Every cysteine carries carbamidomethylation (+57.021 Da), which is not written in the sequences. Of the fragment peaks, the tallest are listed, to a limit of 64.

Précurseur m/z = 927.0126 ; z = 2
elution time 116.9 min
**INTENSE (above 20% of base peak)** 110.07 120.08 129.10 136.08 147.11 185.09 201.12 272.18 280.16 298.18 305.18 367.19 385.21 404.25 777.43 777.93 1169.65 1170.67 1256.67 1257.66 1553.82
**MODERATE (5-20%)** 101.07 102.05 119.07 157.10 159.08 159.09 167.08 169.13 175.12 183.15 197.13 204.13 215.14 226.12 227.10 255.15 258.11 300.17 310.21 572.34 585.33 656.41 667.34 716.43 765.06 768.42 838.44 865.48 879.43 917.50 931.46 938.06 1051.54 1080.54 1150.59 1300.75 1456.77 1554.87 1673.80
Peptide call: WLPSLSPENINVVVTGK
How sure: confident
Modifications: none | Formula: C85H137N21O25 | Calculated mass: 1852.0094 Da | Protein match: SWI/SNF-related matrix-associated actin-dependent regulator of chromatin subfamily A-like protein 1 (Smarcal1, Q8BJL0) | Location: 459-475 | Order not shown by the fragments: W1-L2, P3-L5, P7-I10, N11-V13
Marked peaks: imm E 102.05 | y1-18 129.10 | y1 147.11 | imm W 159.09 | y2 204.13 | a2 272.18 | int(LPS-18) 280.16 | int(LPS) 298.18 | b2 300.17 | y3 305.18 | int(PSLS) 385.21 | y4 404.25 | y11^2 585.33 | int(PENINV) 667.34 | y7 716.43 | y15-18^2 768.42 | y15^2 777.43 | y15^2+i 777.93 | y11 1169.65 | y12 1256.67

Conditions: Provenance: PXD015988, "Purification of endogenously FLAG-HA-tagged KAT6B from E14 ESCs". The sample originates from Mus musculus. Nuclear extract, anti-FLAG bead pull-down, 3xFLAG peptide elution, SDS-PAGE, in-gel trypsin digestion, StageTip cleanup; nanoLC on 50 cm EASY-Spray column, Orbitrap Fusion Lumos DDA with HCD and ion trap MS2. Experimental condition: strain: E14 embryonic stem cells; material: nuclear extract; genotype: endogenous N-terminal FLAG-HA-tagged Kat6b; treatment: FLAG affinity purification, bait KAT6B; extract: anti-FLAG pull-down eluate, in-gel trypsin digest. The proteins were cleaved with trypsin. Note that the data were acquired on Orbitrap Fusion Lumos with HCD fragmentation.